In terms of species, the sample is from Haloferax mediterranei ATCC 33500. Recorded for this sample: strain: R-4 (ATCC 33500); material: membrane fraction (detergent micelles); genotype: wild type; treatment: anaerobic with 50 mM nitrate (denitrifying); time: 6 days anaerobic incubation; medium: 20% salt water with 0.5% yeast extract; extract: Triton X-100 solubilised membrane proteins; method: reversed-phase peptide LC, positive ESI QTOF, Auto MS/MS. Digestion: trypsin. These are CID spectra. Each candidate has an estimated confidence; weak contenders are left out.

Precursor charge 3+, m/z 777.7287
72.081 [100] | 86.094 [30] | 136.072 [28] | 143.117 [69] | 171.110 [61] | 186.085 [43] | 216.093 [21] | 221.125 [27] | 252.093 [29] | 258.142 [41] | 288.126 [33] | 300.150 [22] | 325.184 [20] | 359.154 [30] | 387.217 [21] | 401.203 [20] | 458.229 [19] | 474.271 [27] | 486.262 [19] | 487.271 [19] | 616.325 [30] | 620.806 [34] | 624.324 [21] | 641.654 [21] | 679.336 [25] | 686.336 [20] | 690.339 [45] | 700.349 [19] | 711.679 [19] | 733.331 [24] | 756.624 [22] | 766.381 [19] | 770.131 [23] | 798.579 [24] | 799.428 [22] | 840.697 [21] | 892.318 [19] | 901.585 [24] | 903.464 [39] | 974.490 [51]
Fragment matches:
y4 474.271
y6 +TD 690.339
y8 +NV 903.464
y9 +A 974.490
y12(2+) +TGV 616.325
b2 +AV 171.110
b3 +S 258.142
b5 +EA 458.229
b7 +ID 686.336
b8 +I 799.428
a2 143.117
internal SEAI 401.203
Imm-V 72.081
Imm-L/I 86.094
Sequence: AVSEAIDIATETGVANVTDAVER [fairly confident, 90%]
Modified residues: none; Formula: C97H163N27O39; Calculated mass: 2330.1601 Da; Precursor mass error: +1.8 ppm; Share of listed intensity explained: 48%; Backbone bonds with an ion: 10 of 22; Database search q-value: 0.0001